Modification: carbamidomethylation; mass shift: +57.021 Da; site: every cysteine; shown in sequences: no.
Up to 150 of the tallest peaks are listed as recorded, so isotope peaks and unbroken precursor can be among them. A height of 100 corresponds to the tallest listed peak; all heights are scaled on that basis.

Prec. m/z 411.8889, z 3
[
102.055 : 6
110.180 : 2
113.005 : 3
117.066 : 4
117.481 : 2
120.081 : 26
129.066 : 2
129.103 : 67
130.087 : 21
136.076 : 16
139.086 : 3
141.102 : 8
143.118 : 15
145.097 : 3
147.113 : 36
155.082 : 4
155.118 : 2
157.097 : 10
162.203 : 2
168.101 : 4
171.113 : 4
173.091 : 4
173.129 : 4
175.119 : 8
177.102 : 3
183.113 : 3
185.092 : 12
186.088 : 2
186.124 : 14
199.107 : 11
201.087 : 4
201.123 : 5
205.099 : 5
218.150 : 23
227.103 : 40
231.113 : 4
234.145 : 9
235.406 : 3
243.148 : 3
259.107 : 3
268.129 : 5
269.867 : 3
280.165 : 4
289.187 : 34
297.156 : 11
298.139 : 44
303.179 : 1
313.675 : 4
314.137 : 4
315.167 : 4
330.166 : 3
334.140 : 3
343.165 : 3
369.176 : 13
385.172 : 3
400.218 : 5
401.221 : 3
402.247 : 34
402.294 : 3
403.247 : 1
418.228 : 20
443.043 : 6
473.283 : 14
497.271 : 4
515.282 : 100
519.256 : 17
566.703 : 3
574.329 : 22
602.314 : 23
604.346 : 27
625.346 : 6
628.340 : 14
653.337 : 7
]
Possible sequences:
1. GKEFGISPEAAK 99%
Mods: none
Formula: C55H88N14O18
Monoisotopic mass: 1232.6401 Da
Precursor error: +3.9 ppm
Bond coverage: 9 of 11
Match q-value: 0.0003
Measured neutral mass: 1232.645 Da
Marked peaks:
147.113	y1
218.150	y2
289.187	y3
145.097	y3^2
418.228	y4
515.282	y5
602.314	y6
186.124	b2
315.167	b3
519.256	b5
129.103	y1-H2O
130.087	y1-NH3
201.123	y2-NH3
400.218	y4-H2O
497.271	y5-H2O
297.156	b3-H2O
298.139	b3-NH3
143.118	int(GI-CO)
157.097	int(SP-CO)
171.113	int(GI)
173.091	int(EA-CO)
177.102	int(FG-CO)
185.092	int(SP)
199.107	int(PE-CO)
201.087	int(EA)
205.099	int(FG)
227.103	int(PE)
314.137	int(SPE)
334.140	int(EFG)
369.176	int(PEAA)
385.172	int(SPEA)
102.055	immonium E
120.081	immonium F
401.221	y4-H2O 13C

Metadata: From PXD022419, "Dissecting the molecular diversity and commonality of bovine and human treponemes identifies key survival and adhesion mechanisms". The protease here was trypsin. Instrument used: Q Exactive.